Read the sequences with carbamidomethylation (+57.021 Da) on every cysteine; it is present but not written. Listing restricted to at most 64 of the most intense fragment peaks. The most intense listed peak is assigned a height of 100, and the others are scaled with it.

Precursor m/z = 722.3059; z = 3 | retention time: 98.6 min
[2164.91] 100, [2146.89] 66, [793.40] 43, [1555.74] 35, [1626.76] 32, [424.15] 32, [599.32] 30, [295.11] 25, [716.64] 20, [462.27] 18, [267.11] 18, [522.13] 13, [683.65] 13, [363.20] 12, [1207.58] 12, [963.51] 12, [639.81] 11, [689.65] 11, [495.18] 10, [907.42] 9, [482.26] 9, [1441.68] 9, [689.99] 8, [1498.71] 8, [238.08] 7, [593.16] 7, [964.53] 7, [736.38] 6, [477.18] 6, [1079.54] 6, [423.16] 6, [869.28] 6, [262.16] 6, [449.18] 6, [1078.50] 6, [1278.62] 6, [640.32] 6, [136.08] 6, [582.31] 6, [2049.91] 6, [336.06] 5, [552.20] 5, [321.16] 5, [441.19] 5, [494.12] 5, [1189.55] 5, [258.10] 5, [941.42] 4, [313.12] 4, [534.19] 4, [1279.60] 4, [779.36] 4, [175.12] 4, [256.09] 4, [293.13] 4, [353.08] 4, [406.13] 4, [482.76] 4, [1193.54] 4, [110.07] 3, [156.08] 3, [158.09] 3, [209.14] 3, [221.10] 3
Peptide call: QGS(+79.97)GEAGGYAEDGIGHHVTSR (prob. 99%)
Mods: phosphorylation on S3 | Molecular formula: C85H130N29O36P | Calculated mass: 2163.8971 Da | Precursor error: -0.6 ppm
Fragment ions:
[2164.91] 100 <p>, [2146.89] 66 <?>, [793.40] 43 <y7>, [1555.74] 35 <y15>, [1626.76] 32 <y16>, [424.15] 32 <?>, [599.32] 30 <y5>, [295.11] 25 <?>, [716.64] 20 <p-NH3^3>, [462.27] 18 <y4>, [267.11] 18 <?>, [522.13] 13 <b5-NH3>, [683.65] 13 <?>, [363.20] 12 <y3>, [1207.58] 12 <y11>, [963.51] 12 <y9>, [639.81] 11 <y12^2>, [689.65] 11 <p-H3PO4^3>, [495.18] 10 <?>, [907.42] 9 <?>, [482.26] 9 <y9^2>, [1441.68] 9 <y13>, [689.99] 8 <?>, [1498.71] 8 <y14>, [238.08] 7 <?>, [593.16] 7 <b6-NH3>, [964.53] 7 <?>, [736.38] 6 <y6>, [477.18] 6 <?>, [1079.54] 6 <?>, [423.16] 6 <?>, [869.28] 6 <b9-H2O>, [262.16] 6 <y2>, [449.18] 6 <?>, [1078.50] 6 <?>, [1278.62] 6 <y12>, [640.32] 6 <?>, [136.08] 6 <imm. Y>, [582.31] 6 <y5-NH3>, [2049.91] 6 <?>, [336.06] 5 <b3-NH3>, [552.20] 5 <?>, [321.16] 5 <?>, [441.19] 5 <?>, [494.12] 5 <?>, [1189.55] 5 <y11-H2O>, [258.10] 5 <?>, [941.42] 4 <y19-H3PO4^2>, [313.12] 4 <?>, [534.19] 4 <?>, [1279.60] 4 <?>, [779.36] 4 <?>, [175.12] 4 <y1>, [256.09] 4 <?>, [293.13] 4 <?>, [353.08] 4 <b3>, [406.13] 4 <?>, [482.76] 4 <?>, [1193.54] 4 <?>, [110.07] 3 <?>, [156.08] 3 <?>, [158.09] 3 <a2>, [209.14] 3 <?>, [221.10] 3 <?>

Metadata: Conditions of this sample: organism: Physcomitrella patens. The sample was digested using trypsin. Analysis was carried out on TripleTOF 5600.